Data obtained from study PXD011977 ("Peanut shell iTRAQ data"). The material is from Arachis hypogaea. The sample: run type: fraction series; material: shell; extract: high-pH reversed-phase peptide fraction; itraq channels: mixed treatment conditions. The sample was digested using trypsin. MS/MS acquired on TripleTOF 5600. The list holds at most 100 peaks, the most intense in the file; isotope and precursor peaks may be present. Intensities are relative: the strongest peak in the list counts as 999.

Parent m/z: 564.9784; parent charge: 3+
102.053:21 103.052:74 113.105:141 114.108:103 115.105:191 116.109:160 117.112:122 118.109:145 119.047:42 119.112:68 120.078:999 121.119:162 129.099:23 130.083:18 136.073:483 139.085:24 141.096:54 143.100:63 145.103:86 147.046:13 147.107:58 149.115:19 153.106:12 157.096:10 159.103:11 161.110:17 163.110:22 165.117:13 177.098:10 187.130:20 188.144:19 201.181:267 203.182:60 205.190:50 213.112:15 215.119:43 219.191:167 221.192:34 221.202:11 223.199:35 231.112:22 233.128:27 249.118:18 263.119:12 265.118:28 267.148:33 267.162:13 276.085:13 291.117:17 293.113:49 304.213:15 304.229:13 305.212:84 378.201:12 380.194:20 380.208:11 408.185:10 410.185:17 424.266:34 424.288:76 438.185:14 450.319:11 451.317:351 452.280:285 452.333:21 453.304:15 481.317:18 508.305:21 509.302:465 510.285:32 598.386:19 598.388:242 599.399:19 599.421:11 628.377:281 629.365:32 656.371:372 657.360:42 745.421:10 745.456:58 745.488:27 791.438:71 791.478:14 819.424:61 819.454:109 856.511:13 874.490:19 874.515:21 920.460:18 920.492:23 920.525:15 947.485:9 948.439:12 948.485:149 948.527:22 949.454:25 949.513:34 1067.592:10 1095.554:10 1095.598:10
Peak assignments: 136.073 immonium Y, 509.302 b2, 656.371 b3, 451.317 y1, 452.280 b1, 628.377 a3, 115.105 tag reporter, 121.119 tag reporter, 116.109 tag reporter, 948.485 b5, 118.109 tag reporter, 113.105 tag reporter, 117.112 tag reporter, 114.108 tag reporter, 305.212 intact tag, 424.288 a1, 791.438 a4, 119.112 tag reporter, 819.424 b4, 745.456 y3, 293.113 int. YE, 510.285 y5-H2O 2+, 265.118 int. YE-CO, 598.386 y2, 874.490 y4, 1095.554 b6
What it could be:
  [+304.2054]-FGFYEFFK[+304.2054] (99%)
Modifications: an iTRAQ 8-plex tag on the N-terminus and an iTRAQ 8-plex tag on K8 | Mass error: -2.3 ppm | Cleavages seen: 7 of 7 | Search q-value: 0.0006 | Precursor neutral mass: 1691.913 Da | Order taken from the database: none